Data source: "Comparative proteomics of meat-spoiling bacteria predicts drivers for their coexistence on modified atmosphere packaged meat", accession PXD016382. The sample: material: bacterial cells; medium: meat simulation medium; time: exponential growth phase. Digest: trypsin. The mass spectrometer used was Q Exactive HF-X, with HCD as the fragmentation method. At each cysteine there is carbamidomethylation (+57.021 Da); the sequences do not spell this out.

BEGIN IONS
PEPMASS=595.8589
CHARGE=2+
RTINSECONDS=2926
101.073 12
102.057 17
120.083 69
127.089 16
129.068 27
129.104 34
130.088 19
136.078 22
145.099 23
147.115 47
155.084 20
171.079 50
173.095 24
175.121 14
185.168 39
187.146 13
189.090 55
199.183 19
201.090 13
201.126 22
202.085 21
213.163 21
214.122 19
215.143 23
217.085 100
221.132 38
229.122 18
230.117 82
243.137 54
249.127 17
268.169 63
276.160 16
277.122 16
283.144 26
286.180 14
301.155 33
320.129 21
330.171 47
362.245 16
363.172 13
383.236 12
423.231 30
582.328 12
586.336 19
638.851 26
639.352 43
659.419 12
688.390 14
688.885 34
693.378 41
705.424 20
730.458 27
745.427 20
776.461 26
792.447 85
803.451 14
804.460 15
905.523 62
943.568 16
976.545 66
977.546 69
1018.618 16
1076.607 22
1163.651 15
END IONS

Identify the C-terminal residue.
R, that is, arginine.

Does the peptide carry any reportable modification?
No, none to report.

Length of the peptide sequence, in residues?
10 residues long.

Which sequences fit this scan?
ATLIVNQLYR
Posterior probability: 0.99

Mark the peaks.
792.447	y6
268.169	b3-H2O
693.378	y5
173.095	b2
145.099	a2
136.078	immonium Y
155.084	b2-H2O
1018.618	y8
286.180	b3
175.121	y1
101.073	immonium Q